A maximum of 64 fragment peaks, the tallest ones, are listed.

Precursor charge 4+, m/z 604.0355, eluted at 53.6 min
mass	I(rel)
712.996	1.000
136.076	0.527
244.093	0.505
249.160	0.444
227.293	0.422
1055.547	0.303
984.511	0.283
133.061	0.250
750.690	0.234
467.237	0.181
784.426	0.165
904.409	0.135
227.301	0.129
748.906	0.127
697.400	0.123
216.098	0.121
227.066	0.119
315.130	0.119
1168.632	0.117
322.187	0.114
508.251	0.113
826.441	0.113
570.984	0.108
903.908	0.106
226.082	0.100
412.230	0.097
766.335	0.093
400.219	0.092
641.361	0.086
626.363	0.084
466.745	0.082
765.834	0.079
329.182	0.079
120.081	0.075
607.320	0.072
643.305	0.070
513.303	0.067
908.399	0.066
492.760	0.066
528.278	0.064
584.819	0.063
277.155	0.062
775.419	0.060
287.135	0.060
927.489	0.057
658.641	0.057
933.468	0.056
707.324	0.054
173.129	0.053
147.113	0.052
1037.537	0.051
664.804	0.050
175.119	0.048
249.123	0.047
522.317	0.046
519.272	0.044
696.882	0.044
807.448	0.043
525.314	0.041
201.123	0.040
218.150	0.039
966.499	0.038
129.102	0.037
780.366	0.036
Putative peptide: YIYNREEFARFDSDVGEFR
Assignment confidence: probable, 90%
Modifications: none
Calculated monoisotopic mass: 2412.1135 Da
Mass error: -0.2 ppm
From protein: HLA class II histocompatibility antigen, DP beta 1 chain (HLA-DPB1, P04440)
Organism: Homo sapiens
Neutral mass: 2412.113 Da
Peak identities:
immonium F	120.08
immonium Y	136.08
y(1)+	175.12
a(2)+	249.16
b(2)+	277.16
y(2)+	322.19
y(4)+	508.25
y(5)+	607.32
y(16)+++	658.64
y(17)+++	713.00
y(18)+++	750.69
b(14)++	903.91
b(14)++ iso1	904.41

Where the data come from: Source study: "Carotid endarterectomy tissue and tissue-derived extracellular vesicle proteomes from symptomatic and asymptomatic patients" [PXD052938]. organism=Homo sapiens. Digestion: trypsin. Precursors were fragmented using HCD; instrument: Orbitrap Exploris 480.